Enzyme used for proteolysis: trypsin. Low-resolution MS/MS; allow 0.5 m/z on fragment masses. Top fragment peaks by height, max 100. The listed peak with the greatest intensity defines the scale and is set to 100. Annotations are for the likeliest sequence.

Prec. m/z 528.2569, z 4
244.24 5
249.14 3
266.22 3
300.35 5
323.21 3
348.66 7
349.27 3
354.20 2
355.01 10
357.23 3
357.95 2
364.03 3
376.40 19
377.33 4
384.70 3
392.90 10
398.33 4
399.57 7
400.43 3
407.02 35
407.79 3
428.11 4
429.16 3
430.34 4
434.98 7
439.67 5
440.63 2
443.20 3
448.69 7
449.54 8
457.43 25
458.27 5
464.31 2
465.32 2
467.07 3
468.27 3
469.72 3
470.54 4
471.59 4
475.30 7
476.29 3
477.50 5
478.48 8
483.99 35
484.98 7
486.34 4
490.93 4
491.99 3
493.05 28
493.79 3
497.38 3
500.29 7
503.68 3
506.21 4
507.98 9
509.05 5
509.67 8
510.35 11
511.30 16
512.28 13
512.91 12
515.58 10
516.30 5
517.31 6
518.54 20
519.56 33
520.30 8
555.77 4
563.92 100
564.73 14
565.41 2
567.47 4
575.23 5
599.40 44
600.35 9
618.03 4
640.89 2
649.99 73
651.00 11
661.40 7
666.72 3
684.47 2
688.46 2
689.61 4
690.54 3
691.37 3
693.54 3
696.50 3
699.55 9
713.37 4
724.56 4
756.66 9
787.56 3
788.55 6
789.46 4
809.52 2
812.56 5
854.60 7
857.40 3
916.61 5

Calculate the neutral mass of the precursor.
Mass (neutral) 2108.998 Da, computed as (m/z − 1.00728) × 4.

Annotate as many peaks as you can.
{"y8²⁺": 515.58, "y9²⁺": 563.92, "y9³⁺": 376.40, "y11²⁺": 649.99, "y12²⁺": 699.55, "y13²⁺": 756.66, "b3": 323.21, "b4": 486.34, "b6": 713.37, "b7²⁺": 407.02, "b8²⁺": 457.43, "b9²⁺": 493.05, "b9-H2O²⁺": 483.99, "b5 or y10²⁺": 599.40}

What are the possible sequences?
KGHYLNVTAPTSDEM(ox)M(ox)KR 99%